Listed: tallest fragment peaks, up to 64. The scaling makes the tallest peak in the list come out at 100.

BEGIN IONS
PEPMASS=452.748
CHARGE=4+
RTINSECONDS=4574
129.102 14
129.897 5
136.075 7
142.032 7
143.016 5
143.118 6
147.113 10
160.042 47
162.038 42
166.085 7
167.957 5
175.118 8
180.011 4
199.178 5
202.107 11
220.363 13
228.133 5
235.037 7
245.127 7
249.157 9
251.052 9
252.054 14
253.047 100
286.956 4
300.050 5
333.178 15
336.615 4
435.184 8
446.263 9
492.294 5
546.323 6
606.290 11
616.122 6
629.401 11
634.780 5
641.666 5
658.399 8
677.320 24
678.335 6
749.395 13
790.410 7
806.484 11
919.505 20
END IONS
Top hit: VAHALAEGLGVIAC[Carbamidomethyl]IGEK - 99%
Mods: carbamidomethylation on C14; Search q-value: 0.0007; Protein match: Triosephosphate isomerase (TPI1, P60174); Protein positions: 114-131; Species: Homo sapiens; Neutral mass: 1806.963 Da
Assignments:
ion	m/z
y1-H2O	129.10
a2	143.12
y1	147.11
int(GLG)	228.13
y3	333.18
y4	446.26
b5	492.29
y5	606.29
y6	677.32
b8	749.40
y7	790.41
b10	919.51

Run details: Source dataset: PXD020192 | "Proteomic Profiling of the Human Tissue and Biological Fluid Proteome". The biological source of the sample is Homo sapiens. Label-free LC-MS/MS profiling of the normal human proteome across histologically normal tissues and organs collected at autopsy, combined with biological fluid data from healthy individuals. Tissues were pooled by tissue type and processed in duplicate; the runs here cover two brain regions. Sample details: material: frontal cortex; clinical group: normal. Enzyme: trypsin. The instrument was Q Exactive HF, and the fragmentation method was HCD.